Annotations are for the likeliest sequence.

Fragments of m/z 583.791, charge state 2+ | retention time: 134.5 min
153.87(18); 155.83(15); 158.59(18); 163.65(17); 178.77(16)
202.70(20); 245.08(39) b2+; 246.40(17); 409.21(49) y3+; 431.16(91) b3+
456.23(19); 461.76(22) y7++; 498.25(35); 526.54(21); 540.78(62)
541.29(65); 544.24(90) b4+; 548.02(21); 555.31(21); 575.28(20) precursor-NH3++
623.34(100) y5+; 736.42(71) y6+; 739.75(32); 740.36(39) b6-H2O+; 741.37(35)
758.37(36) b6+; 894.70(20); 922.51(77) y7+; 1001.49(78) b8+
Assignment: DEWITIDKF
Confidence: near certain
Competing matches: none found
Theoretical neutral mass: 1165.5655 Da | Share of listed intensity explained: 61% | From protein: tRNA (guanosine(18)-2'-O)-methyltransferase TARBP1 (TARBP1, Q13395) | Organism: Homo sapiens | Residues whose order the peaks leave open: D1-E2, T5-I6, D7-K8

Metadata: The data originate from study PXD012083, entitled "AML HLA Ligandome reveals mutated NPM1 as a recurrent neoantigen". The sample was taken from Homo sapiens. Recorded for this sample: material: peripheral blood mononuclear cells; clinical group: acute myeloid leukemia; extract: HLA-bound peptides (immunoprecipitation). The peptides were analyzed without enzymatic digestion. Fragmented using CID.